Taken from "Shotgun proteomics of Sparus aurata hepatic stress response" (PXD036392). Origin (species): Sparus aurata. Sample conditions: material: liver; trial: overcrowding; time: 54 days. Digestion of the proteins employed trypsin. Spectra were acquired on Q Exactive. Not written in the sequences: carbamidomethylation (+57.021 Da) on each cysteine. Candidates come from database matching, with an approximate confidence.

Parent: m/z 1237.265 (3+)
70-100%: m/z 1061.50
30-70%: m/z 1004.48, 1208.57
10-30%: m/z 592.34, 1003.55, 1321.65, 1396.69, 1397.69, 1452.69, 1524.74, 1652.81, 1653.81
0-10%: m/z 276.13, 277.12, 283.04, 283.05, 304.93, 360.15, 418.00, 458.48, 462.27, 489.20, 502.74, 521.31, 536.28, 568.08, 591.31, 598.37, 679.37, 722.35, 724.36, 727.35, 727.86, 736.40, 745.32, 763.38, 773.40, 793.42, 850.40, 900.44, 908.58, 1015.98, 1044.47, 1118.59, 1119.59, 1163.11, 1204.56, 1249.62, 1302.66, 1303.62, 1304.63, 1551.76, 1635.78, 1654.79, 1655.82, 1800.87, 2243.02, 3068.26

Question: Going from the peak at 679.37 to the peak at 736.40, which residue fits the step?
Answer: Observed difference: 57.03. Matching residue: glycine (G). Residue mass: 57.02.

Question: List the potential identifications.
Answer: (-17.03)-QKPALASGGPIDMFGAQFETEVMLFGPGQMETSVR
Chance of being right: 99%

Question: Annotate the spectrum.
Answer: 276.13 (int. QF), 277.12 (int. FE), 462.27 (y4), 502.74 (y9++), 521.31 (b5), 591.31 (y5), 592.34 (b6), 679.37 (b7), 722.35 (y6), 727.35 (b15++), 727.86 (b15++ 13C), 736.40 (b8), 793.42 (b9), 850.40 (y7), 900.44 (b18++), 1003.55 (b11), 1004.48 (y9), 1044.47 (y10-NH3), 1061.50 (y10), 1118.59 (b12), 1119.59 (b12 13C), 1208.57 (y11), 1249.62 (b13), 1304.63 (y12-NH3), 1321.65 (y12), 1396.69 (b14), 1397.69 (b14 13C), 1452.69 (y13), 1524.74 (b16), 1551.76 (y14), 1635.78 (b17-NH3), 1652.81 (b17), 1653.81 (b17 13C)

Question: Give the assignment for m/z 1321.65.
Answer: m/z 1321.65 = y12; the last 12 residues (LFGPGQMETSVR), charge 1+.

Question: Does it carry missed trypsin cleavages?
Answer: Zero missed sites.

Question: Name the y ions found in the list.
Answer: y4, y5, y6, y7, y9, y10, y11, y12, y13 and y14.